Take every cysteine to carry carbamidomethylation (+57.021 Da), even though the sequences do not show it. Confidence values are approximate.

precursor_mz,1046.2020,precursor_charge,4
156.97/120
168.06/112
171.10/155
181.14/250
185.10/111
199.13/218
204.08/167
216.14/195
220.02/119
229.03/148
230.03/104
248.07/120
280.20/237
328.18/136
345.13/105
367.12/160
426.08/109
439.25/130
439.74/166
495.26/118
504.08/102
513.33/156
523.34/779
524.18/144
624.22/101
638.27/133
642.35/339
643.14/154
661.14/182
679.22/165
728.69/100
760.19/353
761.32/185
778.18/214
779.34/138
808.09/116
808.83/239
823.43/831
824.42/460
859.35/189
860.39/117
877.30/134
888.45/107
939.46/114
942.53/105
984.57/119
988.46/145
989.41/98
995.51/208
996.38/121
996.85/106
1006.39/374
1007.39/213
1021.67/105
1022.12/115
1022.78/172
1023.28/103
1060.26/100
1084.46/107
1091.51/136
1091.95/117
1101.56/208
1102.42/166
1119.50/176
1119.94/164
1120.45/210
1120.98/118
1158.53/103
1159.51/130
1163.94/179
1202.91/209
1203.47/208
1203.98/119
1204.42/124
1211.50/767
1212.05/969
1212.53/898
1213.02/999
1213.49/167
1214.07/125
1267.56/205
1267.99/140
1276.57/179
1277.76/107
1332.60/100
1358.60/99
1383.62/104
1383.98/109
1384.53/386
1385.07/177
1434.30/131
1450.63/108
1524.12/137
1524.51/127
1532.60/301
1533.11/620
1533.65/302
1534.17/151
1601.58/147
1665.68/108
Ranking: {"CSETGGSVVELPTVSQEPSGPSDSETDCMYGN[+0.9840]GKDYRGK": "80%", "other": "20%"}
Peak assignments:
| m/z | ion |
|---|---|
| 204.08 | y2 |
| 220.02 | a2 |
| 248.07 | b2 |
| 523.34 | y4 |
| 524.18 | y4 iso1 |
| 638.27 | y5 |
| 679.22 | b7 |
| 823.43 | y7 |
| 824.42 | y7 iso1 |
| 859.35 | b9-H2O |
| 860.39 | b9-H2O iso1 |
| 877.30 | b9 |
| 995.51 | y9 |
| 996.38 | y9 iso1 |
| 1006.39 | b10 |
| 1007.39 | b10 iso1 |
| 1084.46 | b22-H2O^2+ |
| 1119.94 | y20^2+ |
| 1158.53 | y10 |
| 1211.50 | y22^2+ |
| 1383.62 | y25^2+ |
| 1532.60 | y28^2+ |
| 1665.68 | y14 |

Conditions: Material from Mus musculus was analysed. For digestion, trypsin was used. The fragment scans are low resolution (about ±0.5 m/z).